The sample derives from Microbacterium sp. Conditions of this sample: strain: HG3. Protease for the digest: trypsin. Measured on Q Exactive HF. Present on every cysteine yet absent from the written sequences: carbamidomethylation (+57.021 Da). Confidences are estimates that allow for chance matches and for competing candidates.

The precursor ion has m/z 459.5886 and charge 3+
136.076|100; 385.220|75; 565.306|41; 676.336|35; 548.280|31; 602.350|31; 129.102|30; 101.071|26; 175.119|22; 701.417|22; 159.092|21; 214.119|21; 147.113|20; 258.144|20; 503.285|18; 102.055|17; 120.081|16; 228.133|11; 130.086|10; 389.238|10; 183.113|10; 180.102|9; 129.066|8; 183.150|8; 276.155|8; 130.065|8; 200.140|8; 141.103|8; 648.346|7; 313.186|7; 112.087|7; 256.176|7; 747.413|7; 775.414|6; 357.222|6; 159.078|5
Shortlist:
1) RVEYQVVNLEK [0.99]
Theoretical neutral mass: 1375.7460 Da; Error: -1.4 ppm; Bond coverage: 9 of 10; Measured neutral mass: 1375.744 Da
Fragment annotation:
136.076|100 = imm Y; 385.220|75 = b3; 565.306|41 = none; 676.336|35 = b5; 548.280|31 = b4; 602.350|31 = y5; 129.102|30 = y1-H2O; 101.071|26 = imm Q; 175.119|22 = none; 701.417|22 = y6; 159.092|21 = none; 214.119|21 = internal-VN; 147.113|20 = y1; 258.144|20 = y2-H2O; 503.285|18 = y4; 102.055|17 = imm E; 120.081|16 = none; 228.133|11 = internal-QV; 130.086|10 = y1-NH3; 389.238|10 = y3; 183.113|10 = none; 180.102|9 = none; 129.066|8 = none; 183.150|8 = none; 276.155|8 = y2; 130.065|8 = none; 200.140|8 = internal-QV-CO; 141.103|8 = none; 648.346|7 = a5; 313.186|7 = internal-VVN; 112.087|7 = imm R-NH3; 256.176|7 = b2; 747.413|7 = a6; 775.414|6 = b6; 357.222|6 = a3; 159.078|5 = none